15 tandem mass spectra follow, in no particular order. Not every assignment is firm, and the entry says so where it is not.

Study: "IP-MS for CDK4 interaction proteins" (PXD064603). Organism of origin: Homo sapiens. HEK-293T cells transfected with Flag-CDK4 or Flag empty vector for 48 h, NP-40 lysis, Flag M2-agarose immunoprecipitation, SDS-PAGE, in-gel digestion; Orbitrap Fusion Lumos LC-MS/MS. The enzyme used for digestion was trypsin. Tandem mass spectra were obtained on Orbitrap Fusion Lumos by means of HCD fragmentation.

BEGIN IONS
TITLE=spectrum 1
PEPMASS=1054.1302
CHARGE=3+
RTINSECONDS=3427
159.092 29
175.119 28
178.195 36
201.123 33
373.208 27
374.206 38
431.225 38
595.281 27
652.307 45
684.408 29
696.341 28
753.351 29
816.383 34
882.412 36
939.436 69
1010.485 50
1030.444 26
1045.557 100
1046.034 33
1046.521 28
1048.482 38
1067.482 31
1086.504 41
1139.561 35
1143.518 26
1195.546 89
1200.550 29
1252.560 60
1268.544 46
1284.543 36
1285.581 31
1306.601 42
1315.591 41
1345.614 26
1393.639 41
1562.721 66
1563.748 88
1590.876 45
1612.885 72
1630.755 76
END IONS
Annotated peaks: 1195.546 = y_8; 939.436 = y_6; 1252.560 = y_9; 652.307 = y_4; 1086.504 = b_8; 1315.591 = b_10; 1067.482 = y_7; 159.092 = immonium W; 753.351 = y_5; 1200.550 = b_9; 175.119 = y_1
Proposed peptide: VDWDDRWINDVEDSYGQQWTYE[+57.0215]QR - outside chance, 30%

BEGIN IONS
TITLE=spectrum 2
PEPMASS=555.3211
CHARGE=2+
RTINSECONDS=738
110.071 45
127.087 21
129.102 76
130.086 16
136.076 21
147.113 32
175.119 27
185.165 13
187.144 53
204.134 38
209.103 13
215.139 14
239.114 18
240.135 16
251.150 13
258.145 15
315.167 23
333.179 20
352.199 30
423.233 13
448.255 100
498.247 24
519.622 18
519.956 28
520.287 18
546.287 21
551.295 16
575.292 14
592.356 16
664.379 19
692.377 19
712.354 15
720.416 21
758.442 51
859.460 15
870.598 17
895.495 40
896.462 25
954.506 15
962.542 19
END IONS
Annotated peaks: 448.255 = y_7(2+); 129.102 = y_1-H2O; 187.144 = a_2; 758.442 = y_6; 110.071 = immonium H; 895.495 = y_7; 147.113 = y_1; 352.199 = b_3; 315.167 = y_2-H2O; 333.179 = y_2; 664.379 = b_6; 130.086 = y_1-NH3; 551.295 = b_5; 215.139 = b_2; 209.103 = internal HA; 423.233 = b_4; 251.150 = internal LH
Proposed peptide: TLHAQIIE[+57.0215]K - favoured, 75%

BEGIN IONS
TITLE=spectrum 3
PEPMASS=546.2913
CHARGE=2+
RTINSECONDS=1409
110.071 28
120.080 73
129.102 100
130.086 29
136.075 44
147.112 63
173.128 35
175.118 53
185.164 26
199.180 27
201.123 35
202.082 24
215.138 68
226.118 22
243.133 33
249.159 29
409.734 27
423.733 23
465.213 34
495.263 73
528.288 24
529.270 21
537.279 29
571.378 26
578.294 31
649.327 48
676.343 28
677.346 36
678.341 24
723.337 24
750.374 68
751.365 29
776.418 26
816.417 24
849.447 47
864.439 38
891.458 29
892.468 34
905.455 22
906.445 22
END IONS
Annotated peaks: 129.102 = y_1-H2O; 750.374 = y_7; 215.138 = a_2; 147.112 = y_1; 649.327 = y_6; 849.447 = y_8; 465.213 = y_4; 243.133 = b_2; 578.294 = y_5; 130.086 = y_1-NH3; 537.279 = p-H2O(2+)
Proposed peptide: EIVTALSC[+71.0371]GK - favoured, 70%

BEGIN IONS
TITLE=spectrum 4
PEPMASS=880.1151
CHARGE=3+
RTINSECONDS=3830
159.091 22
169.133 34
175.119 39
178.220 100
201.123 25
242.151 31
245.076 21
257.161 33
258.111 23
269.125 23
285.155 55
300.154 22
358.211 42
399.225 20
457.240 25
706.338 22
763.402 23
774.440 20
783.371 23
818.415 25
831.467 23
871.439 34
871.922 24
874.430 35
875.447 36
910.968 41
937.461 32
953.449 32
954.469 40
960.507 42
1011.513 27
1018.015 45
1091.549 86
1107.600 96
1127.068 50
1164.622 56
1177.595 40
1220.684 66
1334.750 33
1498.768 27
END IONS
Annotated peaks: 1107.600 = y_9; 1091.549 = y_18(2+); 1220.684 = y_10; 285.155 = b_3; 1127.068 = y_19(2+); 1018.015 = y_17(2+); 960.507 = y_16(2+); 910.968 = y_15(2+); 1177.595 = y_20(2+); 875.447 = y_14(2+); 874.430 = p-NH3(3+); 871.439 = b_9-H2O; 257.161 = a_3; 242.151 = internal LQ; 457.240 = b_5; 245.076 = internal DE; 399.225 = internal D[+57.0215]IL; 774.440 = y_6
Proposed peptide: VGQTAFDVADED[+57.0215]ILGYLEELQKK - outside chance, 10%; VGQTAFDVAD[+57.0215]EDILGYLEELQKK - outside chance, 10%; VGQTAFDVADE[+57.0215]DILGYLEELQKK - outside chance, 10%
The site of the modification is ambiguous.

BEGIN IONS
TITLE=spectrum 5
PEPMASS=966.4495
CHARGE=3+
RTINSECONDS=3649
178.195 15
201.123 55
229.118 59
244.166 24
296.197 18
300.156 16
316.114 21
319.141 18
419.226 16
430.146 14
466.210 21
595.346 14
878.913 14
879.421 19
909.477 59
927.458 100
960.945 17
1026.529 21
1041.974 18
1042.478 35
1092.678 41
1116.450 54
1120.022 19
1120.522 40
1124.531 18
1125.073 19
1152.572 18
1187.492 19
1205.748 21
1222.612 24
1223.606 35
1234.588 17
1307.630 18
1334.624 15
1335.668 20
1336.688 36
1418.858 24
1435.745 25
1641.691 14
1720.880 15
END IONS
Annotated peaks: 466.210 = b_3; 319.141 = b_2; 1124.531 = y_21(2+); 1641.691 = y_15
Proposed peptide: [+57.0215]-FNFLAPELPAVSEFSTSETMGHSADR - outside chance, 25%

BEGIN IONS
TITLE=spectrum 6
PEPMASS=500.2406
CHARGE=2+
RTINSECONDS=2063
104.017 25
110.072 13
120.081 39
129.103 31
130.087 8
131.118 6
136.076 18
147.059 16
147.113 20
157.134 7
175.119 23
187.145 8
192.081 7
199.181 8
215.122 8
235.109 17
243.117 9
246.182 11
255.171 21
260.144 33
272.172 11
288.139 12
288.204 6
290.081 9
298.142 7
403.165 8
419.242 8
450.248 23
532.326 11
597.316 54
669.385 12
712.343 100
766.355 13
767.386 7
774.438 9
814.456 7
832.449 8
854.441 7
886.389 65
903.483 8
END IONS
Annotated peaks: 712.343 = y_6; 886.389 = y_7; 597.316 = y_5; 120.081 = immonium F; 260.144 = a_2; 175.119 = y_1; 450.248 = y_4; 288.139 = b_2; 290.081 = internal C[+71.0371]D; 403.165 = b_3
Proposed peptide: LC[+71.0371]DFGFAR - probable, 90%

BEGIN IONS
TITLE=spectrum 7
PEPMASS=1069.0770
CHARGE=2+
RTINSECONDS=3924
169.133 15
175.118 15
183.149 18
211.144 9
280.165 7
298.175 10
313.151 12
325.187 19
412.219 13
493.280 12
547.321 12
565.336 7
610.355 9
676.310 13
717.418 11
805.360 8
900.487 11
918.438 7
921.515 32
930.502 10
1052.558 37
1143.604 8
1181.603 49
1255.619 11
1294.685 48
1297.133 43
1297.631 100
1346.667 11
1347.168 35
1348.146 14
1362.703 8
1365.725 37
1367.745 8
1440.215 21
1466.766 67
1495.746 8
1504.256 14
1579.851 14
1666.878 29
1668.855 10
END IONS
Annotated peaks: 1466.766 = y_14; 1181.603 = y_11; 1294.685 = y_12; 1052.558 = y_10; 1365.725 = y_13; 921.515 = y_9; 1666.878 = y_16; 183.149 = internal PI-CO; 175.118 = y_1; 1579.851 = y_15; 547.321 = y_5; 717.418 = y_7; 298.175 = internal PIS; 930.502 = y_18-NH3(2+); 211.144 = internal PI; 280.165 = internal PIS-H2O
Proposed peptide: ASTPISITALEMGFAVTAISR at M+1 - secure, 99%
Species: Homo sapiens

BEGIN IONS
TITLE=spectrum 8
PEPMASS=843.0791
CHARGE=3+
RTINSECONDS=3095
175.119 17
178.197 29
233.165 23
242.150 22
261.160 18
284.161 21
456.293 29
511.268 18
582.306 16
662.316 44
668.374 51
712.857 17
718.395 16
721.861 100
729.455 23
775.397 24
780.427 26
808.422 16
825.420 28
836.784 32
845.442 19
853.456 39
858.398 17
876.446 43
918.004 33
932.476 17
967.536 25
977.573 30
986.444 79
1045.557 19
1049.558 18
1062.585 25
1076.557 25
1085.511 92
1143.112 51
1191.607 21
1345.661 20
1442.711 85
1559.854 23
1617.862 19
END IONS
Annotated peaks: 721.861 = y_14(2+); 1085.511 = b_10; 1442.711 = y_14; 986.444 = b_9; 662.316 = y_6; 876.446 = y_8; 1076.557 = y_10; 775.397 = y_7; 1345.661 = y_13; 175.119 = y_1; 712.857 = y_14-H2O(2+)
Proposed peptide: VPFC[+71.0371]GPGEQVPGPDSLTLGDDSIR - outside chance, 35%

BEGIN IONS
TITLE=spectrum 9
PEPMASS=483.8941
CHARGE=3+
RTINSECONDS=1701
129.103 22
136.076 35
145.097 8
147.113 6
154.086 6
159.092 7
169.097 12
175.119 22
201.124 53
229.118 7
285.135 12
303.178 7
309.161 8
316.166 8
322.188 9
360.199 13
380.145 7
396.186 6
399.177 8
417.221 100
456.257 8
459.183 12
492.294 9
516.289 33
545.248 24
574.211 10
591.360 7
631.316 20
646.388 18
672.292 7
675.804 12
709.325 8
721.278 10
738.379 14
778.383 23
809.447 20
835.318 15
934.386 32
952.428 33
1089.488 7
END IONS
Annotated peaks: no assignments
Proposed peptide: none found

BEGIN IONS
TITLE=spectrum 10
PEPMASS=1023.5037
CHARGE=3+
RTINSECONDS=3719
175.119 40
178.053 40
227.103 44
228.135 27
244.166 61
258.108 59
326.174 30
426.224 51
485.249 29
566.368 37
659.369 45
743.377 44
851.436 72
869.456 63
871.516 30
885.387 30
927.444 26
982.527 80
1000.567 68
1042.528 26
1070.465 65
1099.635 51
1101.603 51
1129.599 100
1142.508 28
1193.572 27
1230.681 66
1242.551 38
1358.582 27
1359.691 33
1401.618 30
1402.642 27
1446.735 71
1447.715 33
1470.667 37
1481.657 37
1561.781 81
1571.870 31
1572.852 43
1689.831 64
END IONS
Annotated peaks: no assignments
Proposed peptide: none found

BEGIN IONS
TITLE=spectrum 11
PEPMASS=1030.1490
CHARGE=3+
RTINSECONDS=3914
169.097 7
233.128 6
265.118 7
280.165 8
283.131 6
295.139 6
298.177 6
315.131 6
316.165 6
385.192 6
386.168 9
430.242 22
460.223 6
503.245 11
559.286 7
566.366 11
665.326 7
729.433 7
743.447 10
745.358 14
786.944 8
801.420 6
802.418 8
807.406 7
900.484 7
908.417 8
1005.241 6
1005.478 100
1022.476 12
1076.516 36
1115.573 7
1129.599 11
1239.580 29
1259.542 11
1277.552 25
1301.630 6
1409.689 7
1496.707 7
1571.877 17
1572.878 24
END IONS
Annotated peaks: 1005.478 = y_8; 1076.516 = y_9; 1239.580 = y_10; 1277.552 = b_11; 430.242 = y_4; 745.358 = y_6; 503.245 = y_8(2+); 1259.542 = b_11-H2O; 908.417 = y_7; 559.286 = y_5; 1496.707 = y_13; 1409.689 = y_12; 169.097 = internal PA; 460.223 = internal PAFSG; 316.165 = y_3-NH3
Proposed peptide: EVGTSYGC[+71.0371]YFVPAFSGLYAPYWEPSAR - outside chance, 35%

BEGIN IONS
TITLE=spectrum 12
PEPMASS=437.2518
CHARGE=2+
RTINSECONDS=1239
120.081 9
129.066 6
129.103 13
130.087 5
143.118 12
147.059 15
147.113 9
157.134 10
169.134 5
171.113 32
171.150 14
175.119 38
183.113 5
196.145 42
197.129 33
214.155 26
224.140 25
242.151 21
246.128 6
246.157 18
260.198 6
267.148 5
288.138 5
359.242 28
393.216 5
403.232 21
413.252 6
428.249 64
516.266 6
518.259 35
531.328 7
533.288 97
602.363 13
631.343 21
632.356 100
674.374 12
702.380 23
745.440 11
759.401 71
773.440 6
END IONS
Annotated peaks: 632.356 = y_5; 533.288 = y_4; 428.249 = p-H2O(2+); 175.119 = y_1; 359.242 = y_3; 214.155 = a_2; 224.140 = b_2-H2O; 242.151 = b_2; 246.157 = y_2; 745.440 = y_6; 516.266 = y_4-NH3; 267.148 = y_4(2+); 288.138 = internal C[+71.0371]L
Proposed peptide: QLVC[+71.0371]LAR - probable, 90%

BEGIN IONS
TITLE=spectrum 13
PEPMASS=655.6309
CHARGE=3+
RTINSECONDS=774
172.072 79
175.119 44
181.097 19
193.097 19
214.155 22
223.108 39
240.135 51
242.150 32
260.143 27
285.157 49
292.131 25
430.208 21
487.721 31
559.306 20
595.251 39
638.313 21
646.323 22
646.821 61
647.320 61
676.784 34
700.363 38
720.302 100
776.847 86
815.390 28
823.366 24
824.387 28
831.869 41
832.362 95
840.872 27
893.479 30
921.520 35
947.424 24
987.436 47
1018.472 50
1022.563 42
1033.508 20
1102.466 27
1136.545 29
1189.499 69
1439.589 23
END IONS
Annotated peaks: 720.302 = y_13(2+); 832.362 = y_15-NH3(2+); 776.847 = y_14(2+); 172.072 = b_2; 1189.499 = y_11; 285.157 = b_3; 987.436 = y_9; 831.869 = y_15-H2O(2+); 595.251 = y_11(2+); 700.363 = y_6; 676.784 = y_12(2+); 242.150 = internal IQ; 815.390 = y_7; 1102.466 = y_10; 840.872 = y_15(2+); 1439.589 = b_13; 214.155 = internal IQ-CO
Proposed peptide: GNIQLSYSDGDDC[+71.0371]GHGKK - favoured, 65%

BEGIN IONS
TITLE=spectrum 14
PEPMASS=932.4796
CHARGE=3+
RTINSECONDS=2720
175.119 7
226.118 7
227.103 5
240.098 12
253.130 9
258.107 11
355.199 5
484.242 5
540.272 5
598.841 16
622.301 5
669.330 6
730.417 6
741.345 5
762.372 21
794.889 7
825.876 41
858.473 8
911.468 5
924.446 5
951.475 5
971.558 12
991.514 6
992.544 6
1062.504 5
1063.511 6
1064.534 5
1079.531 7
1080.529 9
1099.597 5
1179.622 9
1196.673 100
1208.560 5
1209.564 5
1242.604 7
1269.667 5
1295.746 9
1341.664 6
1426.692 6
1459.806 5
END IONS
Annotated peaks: 1196.673 = y_10; 598.841 = y_10(2+); 971.558 = y_8; 240.098 = b_2-H2O; 258.107 = b_2; 1295.746 = y_11; 1080.529 = b_9; 858.473 = y_7; 175.119 = y_1; 226.118 = internal QP; 1063.511 = b_9-NH3; 730.417 = y_6; 1269.667 = y_21(2+); 484.242 = internal PEKE; 1062.504 = b_9-H2O; 1209.564 = b_10; 741.345 = b_6; 355.199 = internal PEK; 227.103 = internal PE
Proposed peptide: EQPEKEPELQ[+0.9840]QYVPQLQNNTILR - favoured, 75%; EQPEKEPELQQ[+0.9840]YVPQLQNNTILR - outside chance, 10%
The site of the modification is ambiguous.
Species: Homo sapiens

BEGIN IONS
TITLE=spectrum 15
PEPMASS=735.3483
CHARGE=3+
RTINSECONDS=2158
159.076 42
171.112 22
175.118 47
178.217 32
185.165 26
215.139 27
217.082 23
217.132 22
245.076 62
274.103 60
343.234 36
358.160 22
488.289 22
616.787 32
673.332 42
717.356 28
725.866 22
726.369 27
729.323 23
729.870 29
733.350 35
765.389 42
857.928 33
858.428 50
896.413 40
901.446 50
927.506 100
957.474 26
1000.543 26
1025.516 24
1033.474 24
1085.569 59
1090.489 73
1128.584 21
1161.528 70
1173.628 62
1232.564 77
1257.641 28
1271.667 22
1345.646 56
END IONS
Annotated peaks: 1232.564 = y_11; 1090.489 = y_9; 1161.528 = y_10; 245.076 = internal DE; 274.103 = b_3; 1345.646 = y_12; 858.428 = y_16(2+) isotope; 901.446 = y_17(2+); 175.118 = y_1; 765.389 = y_14(2+); 673.332 = y_12(2+); 159.076 = b_2; 896.413 = y_7; 733.350 = y_6; 857.928 = y_16(2+); 616.787 = y_11(2+); 729.870 = y_13(2+); 1033.474 = y_8; 217.082 = internal ES
Proposed peptide: SADESGQALLAAGHYASD[+57.0215]EVR - uncertain, 40%; SADESGQALLAAGHYASDE[+57.0215]VR - outside chance, 35%
The site of the modification is ambiguous.